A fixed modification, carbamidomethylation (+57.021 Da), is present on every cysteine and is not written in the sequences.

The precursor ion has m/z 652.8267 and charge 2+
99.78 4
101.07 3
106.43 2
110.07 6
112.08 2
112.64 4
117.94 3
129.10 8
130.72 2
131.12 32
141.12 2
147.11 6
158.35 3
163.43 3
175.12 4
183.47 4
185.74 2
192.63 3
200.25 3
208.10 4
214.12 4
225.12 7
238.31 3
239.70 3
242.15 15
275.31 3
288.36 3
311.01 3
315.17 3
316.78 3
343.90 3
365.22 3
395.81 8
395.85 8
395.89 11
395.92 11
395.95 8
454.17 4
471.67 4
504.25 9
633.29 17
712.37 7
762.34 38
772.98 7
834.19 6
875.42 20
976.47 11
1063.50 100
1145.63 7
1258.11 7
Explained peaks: 175.12: y1 +R | 504.25: y4 +TNN | 633.29: y5 +E | 762.34: y6 +E | 875.42: y7 +I | 976.47: y8 +T | 1063.50: y9 +S | 242.15: b2 +LQ | 225.12: b2-NH3 | 101.07: immonium Q
Proposed peptide: LQSTIEETNNR
Confidence: 0.99
Modified residues: none; Elemental formula: C52H89N17O22; Calculated monoisotopic mass: 1303.6368 Da; Matched intensity: 52%; From protein: ELKS/RAB6-interacting/CAST family member 2 (A0A5K4FCC9); Location: 1503-1513

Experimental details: Species: Schistosoma mansoni. The sample: material: esophageal fragment; time: adult, 45 days after mouse infection. Proteins were cut into peptides with trypsin.